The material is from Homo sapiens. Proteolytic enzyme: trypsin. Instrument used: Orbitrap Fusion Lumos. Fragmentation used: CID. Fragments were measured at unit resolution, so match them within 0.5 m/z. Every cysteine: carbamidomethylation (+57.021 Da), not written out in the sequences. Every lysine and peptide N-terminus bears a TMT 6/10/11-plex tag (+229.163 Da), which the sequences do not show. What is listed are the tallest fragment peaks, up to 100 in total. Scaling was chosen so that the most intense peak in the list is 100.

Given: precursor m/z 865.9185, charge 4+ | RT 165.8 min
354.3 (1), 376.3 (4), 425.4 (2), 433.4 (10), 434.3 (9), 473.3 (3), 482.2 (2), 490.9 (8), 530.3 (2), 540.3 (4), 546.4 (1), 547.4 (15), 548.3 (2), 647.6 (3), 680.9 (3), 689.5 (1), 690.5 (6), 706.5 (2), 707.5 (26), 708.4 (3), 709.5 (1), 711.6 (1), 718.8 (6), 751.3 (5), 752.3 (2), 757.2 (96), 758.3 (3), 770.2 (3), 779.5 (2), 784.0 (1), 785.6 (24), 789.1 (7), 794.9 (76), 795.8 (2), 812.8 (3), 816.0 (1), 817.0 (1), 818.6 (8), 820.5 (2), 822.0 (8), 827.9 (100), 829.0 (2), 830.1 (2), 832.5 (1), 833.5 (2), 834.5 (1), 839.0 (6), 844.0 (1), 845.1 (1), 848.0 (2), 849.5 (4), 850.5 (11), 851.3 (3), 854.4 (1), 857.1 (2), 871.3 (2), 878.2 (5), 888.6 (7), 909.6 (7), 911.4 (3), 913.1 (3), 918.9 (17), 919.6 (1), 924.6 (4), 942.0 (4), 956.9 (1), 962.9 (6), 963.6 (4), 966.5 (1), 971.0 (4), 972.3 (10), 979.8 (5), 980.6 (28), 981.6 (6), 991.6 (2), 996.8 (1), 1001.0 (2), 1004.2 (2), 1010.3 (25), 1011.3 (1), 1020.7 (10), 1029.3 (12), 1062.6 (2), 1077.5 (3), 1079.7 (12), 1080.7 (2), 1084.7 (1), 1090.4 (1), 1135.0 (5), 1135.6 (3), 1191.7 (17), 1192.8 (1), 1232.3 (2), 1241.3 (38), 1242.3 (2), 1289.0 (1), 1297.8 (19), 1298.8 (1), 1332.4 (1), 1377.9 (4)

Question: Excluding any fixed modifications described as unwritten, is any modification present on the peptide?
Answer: The answer is no.

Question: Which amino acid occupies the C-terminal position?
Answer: Lysine, i.e. K.

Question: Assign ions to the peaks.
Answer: y1 at 376.3 | y2 at 433.4 | y3 at 547.4 | y4 at 707.5 | y6 at 980.6 | y6(2+) at 490.9 | y7 at 1079.7 | y7(2+) at 540.3 | b2 at 473.3 | b8 at 1135.6 | b12(2+) at 820.5 | b13(2+) at 878.2 | b14(2+) at 971.0 | b15(2+) at 1020.7 | b17(3+) at 757.2 | b18(2+) at 1191.7 | b18(3+) at 794.9 | b19(2+) at 1241.3 | b19(3+) at 827.9 | b20(2+) at 1297.8 | b21(2+) at 1377.9 | b21(3+) at 918.9 | b22(3+) at 972.3 | b23(3+) at 1010.3 | y4-NH3 at 690.5 | y5-H2O at 849.5 | y5-NH3 at 850.5 | y6-NH3 at 963.6 | a5 at 818.6 | b24(3+) or y24-H2O(3+) at 1029.3 | y3 isotope at 548.3 | y4 isotope at 708.4 | y5-NH3 isotope at 851.3 | y6 isotope at 981.6 | y7 isotope at 1080.7

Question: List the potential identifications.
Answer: QDPYIASMEHHTDWVNDIVLCCNGK (99%)